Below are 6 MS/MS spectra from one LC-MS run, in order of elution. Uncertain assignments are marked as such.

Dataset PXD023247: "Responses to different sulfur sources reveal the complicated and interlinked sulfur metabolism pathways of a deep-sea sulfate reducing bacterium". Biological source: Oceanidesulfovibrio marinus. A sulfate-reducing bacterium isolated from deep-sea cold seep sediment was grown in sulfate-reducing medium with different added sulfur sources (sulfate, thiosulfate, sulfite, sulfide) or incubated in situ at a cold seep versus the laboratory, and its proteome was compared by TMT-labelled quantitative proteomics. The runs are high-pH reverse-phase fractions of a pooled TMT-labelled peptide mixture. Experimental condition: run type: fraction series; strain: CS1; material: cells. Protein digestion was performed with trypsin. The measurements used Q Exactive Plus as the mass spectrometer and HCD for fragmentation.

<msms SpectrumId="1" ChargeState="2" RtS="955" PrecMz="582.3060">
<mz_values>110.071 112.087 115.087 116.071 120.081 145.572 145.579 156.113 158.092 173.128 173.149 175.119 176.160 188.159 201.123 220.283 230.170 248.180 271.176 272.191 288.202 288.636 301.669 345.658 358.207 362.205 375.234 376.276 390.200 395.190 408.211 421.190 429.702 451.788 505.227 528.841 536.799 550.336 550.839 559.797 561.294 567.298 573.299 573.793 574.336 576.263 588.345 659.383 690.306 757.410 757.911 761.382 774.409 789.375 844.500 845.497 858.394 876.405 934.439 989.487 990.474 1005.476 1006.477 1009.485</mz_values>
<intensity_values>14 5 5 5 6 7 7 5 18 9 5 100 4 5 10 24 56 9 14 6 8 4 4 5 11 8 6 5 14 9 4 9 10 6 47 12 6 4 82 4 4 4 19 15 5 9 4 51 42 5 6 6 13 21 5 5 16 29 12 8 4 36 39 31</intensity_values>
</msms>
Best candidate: (+229.16)-C(+57.02)DANVSIR, probability 0.99
Identified fragments:
* 175.119 = y1
* 230.170 = cleaved tag
* 659.383 = y6
* 505.227 = b2
* 690.306 = b4
* 876.405 = b6
* 789.375 = b5
* 573.299 = precursor-H2O++
* 158.092 = y1-NH3
* 858.394 = b6-H2O
* 573.793 = precursor-NH3++
* 271.176 = y2-NH3
* 390.200 = b1
* 774.409 = y7
* 358.207 = y3-NH3
* 201.123 = internal SI
* 576.263 = b3
* 173.128 = internal SI-CO
* 362.205 = a1
* 989.487 = b7
* 288.202 = y2
* 761.382 = a5
* 375.234 = y3
* 112.087 = imm R-NH3
* 588.345 = y5

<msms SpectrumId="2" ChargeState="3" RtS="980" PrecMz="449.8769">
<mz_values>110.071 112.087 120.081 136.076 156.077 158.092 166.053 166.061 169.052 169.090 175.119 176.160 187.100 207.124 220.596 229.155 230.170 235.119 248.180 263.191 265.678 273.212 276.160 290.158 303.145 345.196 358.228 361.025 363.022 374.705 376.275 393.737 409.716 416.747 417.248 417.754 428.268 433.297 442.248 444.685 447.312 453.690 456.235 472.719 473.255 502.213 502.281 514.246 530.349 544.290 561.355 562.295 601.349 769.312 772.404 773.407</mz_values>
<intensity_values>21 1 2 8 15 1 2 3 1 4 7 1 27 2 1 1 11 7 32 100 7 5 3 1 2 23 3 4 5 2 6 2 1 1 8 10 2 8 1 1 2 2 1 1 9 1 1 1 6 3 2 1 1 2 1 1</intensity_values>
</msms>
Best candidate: (+229.16)-DPHSYDTFH, probability 0.99
Identified fragments:
* 345.196 = b1
* 110.071 = imm H
* 156.077 = y1
* 230.170 = cleaved tag
* 136.076 = imm Y
* 453.690 = y7++
* 120.081 = imm F
* 769.312 = y6
* 303.145 = y2
* 442.248 = b2
* 290.158 = b3++
* 472.719 = b6++
* 444.685 = y7-H2O++
* 502.213 = y8++

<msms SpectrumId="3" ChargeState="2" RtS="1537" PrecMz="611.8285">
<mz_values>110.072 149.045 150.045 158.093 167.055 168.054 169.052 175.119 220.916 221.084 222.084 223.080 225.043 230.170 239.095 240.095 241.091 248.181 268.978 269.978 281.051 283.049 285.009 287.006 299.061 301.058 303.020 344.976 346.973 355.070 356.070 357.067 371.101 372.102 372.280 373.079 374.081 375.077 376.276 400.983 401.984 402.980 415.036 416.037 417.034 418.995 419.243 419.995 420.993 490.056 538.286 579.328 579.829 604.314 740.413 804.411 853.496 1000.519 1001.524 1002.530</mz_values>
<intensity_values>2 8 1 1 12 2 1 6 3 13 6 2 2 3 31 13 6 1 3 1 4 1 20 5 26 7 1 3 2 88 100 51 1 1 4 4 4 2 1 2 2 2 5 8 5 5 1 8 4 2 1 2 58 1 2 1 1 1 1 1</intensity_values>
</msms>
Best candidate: none found

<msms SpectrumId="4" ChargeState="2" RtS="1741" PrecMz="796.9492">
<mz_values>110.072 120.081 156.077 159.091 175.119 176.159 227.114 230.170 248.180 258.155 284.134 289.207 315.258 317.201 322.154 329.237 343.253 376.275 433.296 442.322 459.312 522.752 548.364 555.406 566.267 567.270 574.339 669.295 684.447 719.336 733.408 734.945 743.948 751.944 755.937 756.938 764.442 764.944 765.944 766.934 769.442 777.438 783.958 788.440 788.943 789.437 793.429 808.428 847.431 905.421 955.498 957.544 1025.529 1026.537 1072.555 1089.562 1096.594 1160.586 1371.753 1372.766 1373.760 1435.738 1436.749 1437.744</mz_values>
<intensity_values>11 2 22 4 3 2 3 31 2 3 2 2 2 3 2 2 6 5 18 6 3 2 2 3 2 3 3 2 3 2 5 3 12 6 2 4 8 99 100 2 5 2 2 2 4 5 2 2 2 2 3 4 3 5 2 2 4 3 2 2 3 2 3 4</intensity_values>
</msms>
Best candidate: no confident match

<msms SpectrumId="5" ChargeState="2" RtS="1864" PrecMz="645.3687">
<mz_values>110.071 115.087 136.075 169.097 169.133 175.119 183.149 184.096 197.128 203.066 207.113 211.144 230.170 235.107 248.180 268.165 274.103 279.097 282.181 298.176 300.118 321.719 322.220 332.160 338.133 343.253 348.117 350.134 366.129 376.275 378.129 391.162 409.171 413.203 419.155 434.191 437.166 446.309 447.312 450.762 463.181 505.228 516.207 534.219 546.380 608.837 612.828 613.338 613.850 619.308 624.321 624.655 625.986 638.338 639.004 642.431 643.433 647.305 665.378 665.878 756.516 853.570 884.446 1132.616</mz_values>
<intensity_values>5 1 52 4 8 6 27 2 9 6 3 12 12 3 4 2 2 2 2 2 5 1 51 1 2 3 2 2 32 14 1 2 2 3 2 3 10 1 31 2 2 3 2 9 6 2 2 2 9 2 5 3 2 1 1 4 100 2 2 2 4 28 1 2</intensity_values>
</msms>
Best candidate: SDYAPIPVAK(+229.16), probability 0.99
Identified fragments:
* 643.433 = y4
* 136.075 = imm Y
* 366.129 = b3
* 447.312 = y2
* 853.570 = y6
* 183.149 = internal PI-CO
* 376.275 = y1
* 230.170 = cleaved tag
* 211.144 = internal PI
* 437.166 = b4
* 534.219 = b5
* 197.128 = internal PV
* 169.133 = internal PV-CO
* 203.066 = b2
* 546.380 = y3
* 756.516 = y5
* 169.097 = internal AP
* 235.107 = internal YA
* 207.113 = internal YA-CO
* 409.171 = a4
* 419.155 = b4-H2O
* 282.181 = internal API
* 350.134 = internal DYA
* 338.133 = a3
* 516.207 = b5-H2O
* 348.117 = b3-H2O
* 619.308 = a6
* 268.165 = internal PVA
* 279.097 = internal DY
* 647.305 = b6
* 332.160 = internal YAP

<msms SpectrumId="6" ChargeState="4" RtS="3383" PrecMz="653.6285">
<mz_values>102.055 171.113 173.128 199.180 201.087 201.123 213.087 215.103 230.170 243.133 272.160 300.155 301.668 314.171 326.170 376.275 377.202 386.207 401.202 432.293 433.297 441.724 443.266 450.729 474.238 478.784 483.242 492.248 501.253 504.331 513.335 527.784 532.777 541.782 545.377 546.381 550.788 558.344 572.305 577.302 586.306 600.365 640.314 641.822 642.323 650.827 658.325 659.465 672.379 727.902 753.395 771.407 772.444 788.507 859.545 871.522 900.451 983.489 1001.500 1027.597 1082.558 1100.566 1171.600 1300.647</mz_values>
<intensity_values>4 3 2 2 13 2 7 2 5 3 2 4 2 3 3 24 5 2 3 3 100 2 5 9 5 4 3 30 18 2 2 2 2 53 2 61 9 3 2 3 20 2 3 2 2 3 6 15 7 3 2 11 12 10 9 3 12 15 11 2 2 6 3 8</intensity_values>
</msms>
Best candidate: (+229.16)-GASIVDLAAIQPDFLVTASHK(+229.16), probability 0.90
Identified fragments:
* 376.275 = y1
* 772.444 = b6
* 672.379 = y10++
* 230.170 = cleaved tag
* 727.902 = y11-NH3++
* 871.522 = y6
* 558.344 = b4
* 513.335 = y2
* 600.365 = y3
* 1027.597 = b9